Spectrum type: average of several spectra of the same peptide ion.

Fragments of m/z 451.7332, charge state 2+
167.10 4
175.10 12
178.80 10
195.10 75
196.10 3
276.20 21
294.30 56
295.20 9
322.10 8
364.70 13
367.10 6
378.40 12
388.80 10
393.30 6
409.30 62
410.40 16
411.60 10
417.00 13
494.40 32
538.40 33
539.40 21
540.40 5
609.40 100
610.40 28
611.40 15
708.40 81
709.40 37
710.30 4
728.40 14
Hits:
* GHVAEPHR [almost certain, 99%]
Theoretical neutral mass: 901.4518 Da
Fragment ions:
167.10 a2
175.10 y1
195.10 b2
276.20 b3-H2O
294.30 b3
364.70 b7++
409.30 y3
410.40 y3 M+1
494.40 b5
538.40 y4
609.40 y5
610.40 y5 M+1
708.40 y6
709.40 y6 M+1
728.40 b7

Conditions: Sample species: Escherichia coli. Spectra were acquired by CID fragmentation. MS2 resolution: low (0.5 m/z tolerance).